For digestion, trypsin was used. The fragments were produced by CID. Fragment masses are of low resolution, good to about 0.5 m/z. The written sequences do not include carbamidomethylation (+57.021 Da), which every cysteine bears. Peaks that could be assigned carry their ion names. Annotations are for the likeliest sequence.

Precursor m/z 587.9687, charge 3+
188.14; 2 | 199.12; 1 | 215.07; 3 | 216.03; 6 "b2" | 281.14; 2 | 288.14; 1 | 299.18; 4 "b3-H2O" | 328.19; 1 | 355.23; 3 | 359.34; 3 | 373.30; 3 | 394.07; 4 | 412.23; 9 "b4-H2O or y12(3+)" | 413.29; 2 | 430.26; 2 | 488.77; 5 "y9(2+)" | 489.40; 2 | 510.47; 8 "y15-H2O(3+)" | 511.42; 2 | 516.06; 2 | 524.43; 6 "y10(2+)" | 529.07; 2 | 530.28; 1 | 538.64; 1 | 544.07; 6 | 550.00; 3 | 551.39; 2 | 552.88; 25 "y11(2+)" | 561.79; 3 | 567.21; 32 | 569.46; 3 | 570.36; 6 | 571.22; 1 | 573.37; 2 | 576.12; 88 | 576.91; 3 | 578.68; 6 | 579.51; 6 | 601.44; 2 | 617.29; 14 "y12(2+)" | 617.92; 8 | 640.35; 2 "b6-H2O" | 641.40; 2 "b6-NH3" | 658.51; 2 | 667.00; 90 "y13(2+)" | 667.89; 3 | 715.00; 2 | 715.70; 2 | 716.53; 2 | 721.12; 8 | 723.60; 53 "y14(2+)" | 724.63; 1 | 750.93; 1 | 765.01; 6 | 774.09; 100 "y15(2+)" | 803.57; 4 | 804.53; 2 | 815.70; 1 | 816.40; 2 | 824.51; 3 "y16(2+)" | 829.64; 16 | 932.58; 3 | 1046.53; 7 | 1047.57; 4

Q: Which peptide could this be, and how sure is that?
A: NTTIVEGAGETDKISAR
Match confidence: very strong, 99%
Other candidates: none

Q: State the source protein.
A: Chaperonin GroEL (groEL, P28598), residues 327 to 343.

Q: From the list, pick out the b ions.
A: b2.

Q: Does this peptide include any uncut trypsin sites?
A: After K13; 1 in total.

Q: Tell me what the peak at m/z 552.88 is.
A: m/z 552.88 corresponds to y11(2+), i.e. the last 11 residues (GAGETDKISAR), charge 2+.